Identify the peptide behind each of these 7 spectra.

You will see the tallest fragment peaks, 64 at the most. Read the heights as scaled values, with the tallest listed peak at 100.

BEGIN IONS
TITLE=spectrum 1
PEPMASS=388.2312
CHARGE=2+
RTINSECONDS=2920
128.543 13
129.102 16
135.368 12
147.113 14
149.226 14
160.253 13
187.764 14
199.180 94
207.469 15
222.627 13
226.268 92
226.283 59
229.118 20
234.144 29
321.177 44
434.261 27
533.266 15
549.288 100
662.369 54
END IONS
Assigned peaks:
147.113 y1 +K
234.144 y2 +S
321.177 y3 +S
434.261 y4 +L
549.288 y5 +D
662.369 y6 +L
129.102 y1-H2O
199.180 a2
229.118 internal LD
Shortlist:
- LLDLSSK | 99%
Theoretical neutral mass: 774.4487 Da; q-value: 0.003; Protein's organism: Chlamydomonas reinhardtii; Measured neutral mass: 774.448 Da

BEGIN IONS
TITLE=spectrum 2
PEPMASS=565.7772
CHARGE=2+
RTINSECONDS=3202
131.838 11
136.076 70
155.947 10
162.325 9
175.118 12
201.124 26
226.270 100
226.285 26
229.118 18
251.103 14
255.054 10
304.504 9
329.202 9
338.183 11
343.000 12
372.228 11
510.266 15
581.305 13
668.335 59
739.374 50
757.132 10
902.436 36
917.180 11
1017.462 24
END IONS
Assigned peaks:
175.118 y1 +R
510.266 y4 +AYT
581.305 y5 +A
668.335 y6 +S
739.374 y7 +A
902.436 y8 +Y
1017.462 y9 +D
229.118 b2 +LD
201.124 a2
136.076 imm. Y
Shortlist:
- LDYASAAYTR | 99%
Theoretical neutral mass: 1129.5404 Da; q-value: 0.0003; Protein's organism: Chlamydomonas reinhardtii; Measured neutral mass: 1129.540 Da

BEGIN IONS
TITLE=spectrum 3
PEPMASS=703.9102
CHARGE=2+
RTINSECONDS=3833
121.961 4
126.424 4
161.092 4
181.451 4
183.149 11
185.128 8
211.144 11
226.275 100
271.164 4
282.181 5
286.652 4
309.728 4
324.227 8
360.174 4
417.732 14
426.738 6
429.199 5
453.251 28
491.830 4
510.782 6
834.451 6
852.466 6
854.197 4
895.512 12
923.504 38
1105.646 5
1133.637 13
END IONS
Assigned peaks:
161.092 y2 +AA
852.466 b10
426.738 b10 2+
923.504 b11 +A
510.782 b12 2+ +P
1133.637 b13 +I
834.451 b10-H2O
417.732 b10-H2O 2+
453.251 b11-H2O 2+
895.512 a11
1105.646 a13
282.181 internal API
324.227 internal PIL
Shortlist:
- RPAAAGGVATAPILAA | 90%
Theoretical neutral mass: 1405.8041 Da; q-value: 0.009; Protein's organism: Chlamydomonas reinhardtii; Measured neutral mass: 1405.806 Da

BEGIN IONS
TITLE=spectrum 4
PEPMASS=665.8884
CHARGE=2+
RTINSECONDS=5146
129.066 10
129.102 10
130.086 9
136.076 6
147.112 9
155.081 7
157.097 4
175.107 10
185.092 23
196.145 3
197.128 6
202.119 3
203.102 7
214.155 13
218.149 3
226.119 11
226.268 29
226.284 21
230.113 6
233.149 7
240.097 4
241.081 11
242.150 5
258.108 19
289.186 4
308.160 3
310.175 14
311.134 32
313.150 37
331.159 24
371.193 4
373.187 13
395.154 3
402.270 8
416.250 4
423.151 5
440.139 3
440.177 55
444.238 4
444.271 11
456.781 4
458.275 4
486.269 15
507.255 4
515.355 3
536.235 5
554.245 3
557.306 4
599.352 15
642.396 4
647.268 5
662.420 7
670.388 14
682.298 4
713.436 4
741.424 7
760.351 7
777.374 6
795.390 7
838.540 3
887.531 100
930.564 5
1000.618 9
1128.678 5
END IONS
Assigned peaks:
147.112 y1 +K
218.149 y2 +A
289.186 y3 +A
402.270 y4 +L
515.355 y5 +L
662.420 y6 +F
887.531 y8 +PQ
444.271 y8 2+
1000.618 y9 +I
1128.678 y10 +Q
203.102 b2 +TT
331.159 b3 +Q
444.238 b4 +I
129.102 y1-H2O
130.086 y1-NH3
185.092 b2-H2O
313.150 b3-H2O
175.107 a2
416.250 a4
373.187 internal PQF
486.269 internal IPQF
599.352 internal PQFLL
670.388 internal PQFLLA
Shortlist:
- TTQIPQFLLAAK | 99%
Theoretical neutral mass: 1329.7656 Da; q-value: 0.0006; Protein's organism: Chlamydomonas reinhardtii; Measured neutral mass: 1329.762 Da

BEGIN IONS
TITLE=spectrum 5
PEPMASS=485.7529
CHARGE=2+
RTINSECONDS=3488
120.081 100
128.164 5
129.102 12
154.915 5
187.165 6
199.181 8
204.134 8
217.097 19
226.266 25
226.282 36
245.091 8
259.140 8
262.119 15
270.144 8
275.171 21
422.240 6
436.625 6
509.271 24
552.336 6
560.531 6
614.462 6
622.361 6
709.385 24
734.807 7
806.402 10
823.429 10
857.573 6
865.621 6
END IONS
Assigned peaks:
204.134 y2 +GK
275.171 y3 +A
422.240 y4 +F
509.271 y5 +S
622.361 y6 +I
709.385 y7 +S
823.429 y8 +N
262.119 b2 +FN
129.102 y1-H2O
806.402 y8-NH3
245.091 b2-NH3
120.081 imm. F
Shortlist:
- FNSISFAGK | 99%
Theoretical neutral mass: 969.4920 Da; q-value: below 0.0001; Protein's organism: Chlamydomonas reinhardtii; Measured neutral mass: 969.491 Da

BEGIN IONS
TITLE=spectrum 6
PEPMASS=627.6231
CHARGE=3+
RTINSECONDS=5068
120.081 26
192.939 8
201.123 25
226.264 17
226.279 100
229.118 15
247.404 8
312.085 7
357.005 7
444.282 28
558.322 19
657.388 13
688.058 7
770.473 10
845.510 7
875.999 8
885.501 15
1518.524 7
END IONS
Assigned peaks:
444.282 y4
558.322 y5 +N
657.388 y6 +V
770.473 y7 +L
885.501 y8 +D
229.118 b2 +VE
201.123 a2
120.081 imm. F
Shortlist:
- VEEDDNFM[Oxidation]DLVNPVTK | 90%
Theoretical neutral mass: 1879.8510 Da; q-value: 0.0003; Protein's organism: Chlamydomonas reinhardtii; Measured neutral mass: 1879.847 Da

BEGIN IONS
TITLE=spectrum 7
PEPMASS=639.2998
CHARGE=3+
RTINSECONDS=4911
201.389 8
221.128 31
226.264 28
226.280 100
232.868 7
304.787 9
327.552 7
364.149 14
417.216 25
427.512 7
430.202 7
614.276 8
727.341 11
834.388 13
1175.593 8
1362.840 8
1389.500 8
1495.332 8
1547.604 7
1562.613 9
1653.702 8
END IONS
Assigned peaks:
417.216 y6 2+
727.341 y11 2+
834.388 y13 2+ +DV
364.149 b3 +TFD
221.128 a2
Shortlist:
- TFDVINYDDPREFER | 90%
Theoretical neutral mass: 1914.8748 Da; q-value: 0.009; Measured neutral mass: 1914.878 Da

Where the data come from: Species listed for the study: Synechocystis sp. PCC 6803 and Chlamydomonas reinhardtii. The study identifies interaction partners of the chloroplast protein VIA1 and the thylakoid remodelling factor VIPP1, using FLAG and anti-VIPP1 co-immunoprecipitation with mass spectrometry in Chlamydomonas reinhardtii under standard and high light, in wild type and via1 backgrounds, with bead-only or untagged controls. A FLAG IP of a tagged VIA1 ortholog in Synechocystis sp. PCC 6803 tests conservation. Digitonin lysis, anti-VIPP1 (Protein A Dynabeads) or anti-FLAG M2 immunoprecipitation, SDS-PAGE, in-gel reduction, alkylation and trypsin digestion; nano-LC C18 with Orbitrap Exploris 480 FAIMS DDA or Orbitrap Astral DIA. Experimental condition: extract: co-immunoprecipitation eluate, in-gel trypsin digest. Proteolysis: trypsin. Peptide fragmentation: HCD.